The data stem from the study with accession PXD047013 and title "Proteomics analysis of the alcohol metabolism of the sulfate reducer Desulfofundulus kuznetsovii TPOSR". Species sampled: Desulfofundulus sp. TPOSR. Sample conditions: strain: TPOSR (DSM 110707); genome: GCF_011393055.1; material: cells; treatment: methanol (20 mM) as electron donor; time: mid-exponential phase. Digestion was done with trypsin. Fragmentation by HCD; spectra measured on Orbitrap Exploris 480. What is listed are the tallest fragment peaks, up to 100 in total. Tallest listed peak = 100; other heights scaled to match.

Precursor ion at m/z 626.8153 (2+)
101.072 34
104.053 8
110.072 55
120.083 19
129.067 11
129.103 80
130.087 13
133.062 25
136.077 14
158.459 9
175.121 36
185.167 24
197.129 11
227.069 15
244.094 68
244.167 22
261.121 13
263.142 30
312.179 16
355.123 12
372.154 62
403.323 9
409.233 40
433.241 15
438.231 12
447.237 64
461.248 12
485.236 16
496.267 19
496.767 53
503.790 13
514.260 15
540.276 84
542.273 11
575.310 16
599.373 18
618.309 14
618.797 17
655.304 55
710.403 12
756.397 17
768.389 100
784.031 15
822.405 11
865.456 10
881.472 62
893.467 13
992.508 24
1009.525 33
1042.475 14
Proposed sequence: DQQILDMPHR
How sure: 99%
Elemental formula: C52H85N17O17S
Bonds covered: 8 of 9
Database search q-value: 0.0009
Termini: one end was not made by the enzyme
Stretches of unproven order: D1-Q2
Matched peaks: y1 at 175.121, y2 at 312.179, y3 at 409.233, y4 at 540.276, y5 at 655.304, y6 at 768.389, y7 at 881.472, y8 at 1009.525, b2 at 244.094, b3 at 372.154, b4 at 485.236, y8-NH3 at 992.508, y8-H2O(2+) at 496.267, b2-NH3 at 227.069, b3-NH3 at 355.123, parent-NH3(2+) at 618.309, immonium Q at 101.072, immonium M at 104.053, immonium H at 110.072